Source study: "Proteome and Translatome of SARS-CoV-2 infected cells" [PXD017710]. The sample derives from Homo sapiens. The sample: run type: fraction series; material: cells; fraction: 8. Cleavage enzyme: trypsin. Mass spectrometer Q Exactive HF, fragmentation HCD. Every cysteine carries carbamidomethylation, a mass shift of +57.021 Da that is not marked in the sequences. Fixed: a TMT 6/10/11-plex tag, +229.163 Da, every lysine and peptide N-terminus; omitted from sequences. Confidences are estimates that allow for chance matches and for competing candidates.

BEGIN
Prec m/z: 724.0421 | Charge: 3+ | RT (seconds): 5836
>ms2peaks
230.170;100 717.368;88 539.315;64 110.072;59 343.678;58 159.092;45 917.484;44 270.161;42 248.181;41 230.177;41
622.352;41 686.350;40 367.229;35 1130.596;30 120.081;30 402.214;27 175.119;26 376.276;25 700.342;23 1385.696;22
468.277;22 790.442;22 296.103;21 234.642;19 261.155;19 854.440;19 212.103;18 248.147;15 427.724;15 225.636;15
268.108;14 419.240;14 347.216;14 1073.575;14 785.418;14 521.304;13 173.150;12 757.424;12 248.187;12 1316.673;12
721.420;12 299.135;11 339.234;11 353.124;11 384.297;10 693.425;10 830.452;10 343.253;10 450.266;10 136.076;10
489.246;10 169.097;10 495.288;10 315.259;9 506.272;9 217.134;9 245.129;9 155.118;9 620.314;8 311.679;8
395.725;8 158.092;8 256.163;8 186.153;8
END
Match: HTAM(ox)VS(-h2o)WGGVSIPNSPFR
Confidence in the match: strong
Other possibilities: -
Calculated mass: 2169.0992 Da
Mass error: +2.4 ppm
Protein match: Filamin-A (FLNA, P21333)
Residues: 743-760
Precursor neutral mass: 2169.104 Da
Fragment matches: H immonium 110.07; F immonium 120.08; y1-NH3 158.09; W immonium 159.09; int. VS(-h2o) 169.10; y1 175.12; int. PN 212.10; b2-H2O++ 225.64; tag ion 230.17; b2++ 234.64; y4-NH3++ 245.13; b3-H2O++ 261.16; b3++ 270.16; int. PNS 299.14; a1 339.23; b4++ 343.68; b1 367.23; y3-NH3 402.21; y3 419.24; b6++ 427.72; b2-H2O 450.27; b2 468.28; y4-NH3 489.25; y4 506.27; b3-H2O 521.30; b3 539.32; y5 620.31; b4-CH4SO 622.35; b4 686.35; y6-NH3 700.34; y6 717.37; b5-CH4SO 721.42; a5 757.42; b5 785.42; b6-CH4SO 790.44; y7 830.45; b6 854.44; y8 917.48; y10 1073.58; y11 1130.60; y12 1316.67; y13 1385.70